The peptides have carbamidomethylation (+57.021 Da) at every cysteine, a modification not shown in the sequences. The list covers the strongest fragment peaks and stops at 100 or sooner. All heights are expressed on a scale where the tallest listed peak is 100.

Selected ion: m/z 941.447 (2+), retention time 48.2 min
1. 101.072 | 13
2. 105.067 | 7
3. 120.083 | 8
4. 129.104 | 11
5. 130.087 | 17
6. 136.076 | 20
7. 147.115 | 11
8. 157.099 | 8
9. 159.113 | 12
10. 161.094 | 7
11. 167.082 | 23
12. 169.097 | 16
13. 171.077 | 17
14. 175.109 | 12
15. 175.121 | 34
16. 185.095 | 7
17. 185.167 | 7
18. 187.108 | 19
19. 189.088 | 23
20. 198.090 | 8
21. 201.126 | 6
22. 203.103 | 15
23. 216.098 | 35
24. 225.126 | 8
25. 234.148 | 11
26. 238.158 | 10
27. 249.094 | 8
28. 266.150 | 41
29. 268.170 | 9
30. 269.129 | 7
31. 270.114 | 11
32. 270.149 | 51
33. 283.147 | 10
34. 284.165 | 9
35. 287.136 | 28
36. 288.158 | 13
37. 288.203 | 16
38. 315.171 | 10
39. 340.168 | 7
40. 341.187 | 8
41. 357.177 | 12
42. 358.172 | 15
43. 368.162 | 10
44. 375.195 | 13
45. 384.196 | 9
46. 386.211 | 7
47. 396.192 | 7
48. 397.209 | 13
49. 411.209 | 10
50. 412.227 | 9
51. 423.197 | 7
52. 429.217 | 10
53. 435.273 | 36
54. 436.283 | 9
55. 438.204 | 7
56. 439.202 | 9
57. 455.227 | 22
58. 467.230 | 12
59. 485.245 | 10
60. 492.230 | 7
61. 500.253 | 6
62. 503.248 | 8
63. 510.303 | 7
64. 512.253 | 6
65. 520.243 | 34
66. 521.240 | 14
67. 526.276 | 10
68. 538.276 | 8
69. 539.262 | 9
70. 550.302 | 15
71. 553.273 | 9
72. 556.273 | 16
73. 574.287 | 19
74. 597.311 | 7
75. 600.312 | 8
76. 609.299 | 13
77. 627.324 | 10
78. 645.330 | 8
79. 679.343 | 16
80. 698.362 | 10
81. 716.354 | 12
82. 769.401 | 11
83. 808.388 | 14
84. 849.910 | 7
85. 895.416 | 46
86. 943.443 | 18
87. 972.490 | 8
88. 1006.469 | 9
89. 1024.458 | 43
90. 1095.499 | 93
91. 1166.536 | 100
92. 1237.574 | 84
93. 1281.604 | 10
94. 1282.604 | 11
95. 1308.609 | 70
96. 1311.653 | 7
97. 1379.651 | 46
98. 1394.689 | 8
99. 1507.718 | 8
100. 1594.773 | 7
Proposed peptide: TSVSQAAAAAESEEDFLR
ID confidence: confident
Modifications: none; Formula: C78H124N22O32; Matched intensity: 58%; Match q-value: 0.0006; Source protein: Tubulin polyglutamylase complex subunit 1 (Tpgs1, Q99MS8); Residues: 35-52; Residues whose order the peaks leave open: T1-S2
Annotated peaks: 1166.536 = y10 | 1095.499 = y9 | 1237.574 = y11 | 1308.609 = y12 | 270.149 = b3-H2O | 895.416 = y7 | 1379.651 = y13 | 1024.458 = y8 | 435.273 = y3 | 216.098 = SQ internal | 175.121 = y1 | 287.136 = SQA internal | 189.088 = b2 | 187.108 = SV internal | 574.287 = b6 | 171.077 = b2-H2O | 169.097 = SV-H2O internal | 556.273 = b6-H2O | 679.343 = y5 | 288.203 = y2 | 358.172 = SQAA internal | 550.302 = y4 | 808.388 = y6 | 101.072 = Q immonium | 288.158 = b3 | 716.354 = b8 | 159.113 = SV-CO internal | 357.177 = b4-H2O | 485.245 = b5-H2O | 1507.718 = y14 | 120.083 = F immonium | 645.330 = b7 | 503.248 = b5 | 161.094 = a2

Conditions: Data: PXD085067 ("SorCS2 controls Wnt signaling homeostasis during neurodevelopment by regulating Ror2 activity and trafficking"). Sampled organism(s): Mus musculus. Sample conditions: extract: Ror2 immunoprecipitation; treatment: vehicle; method: nanoLC-MS/MS, Q Exactive, data-dependent HCD. Digestion was done with trypsin.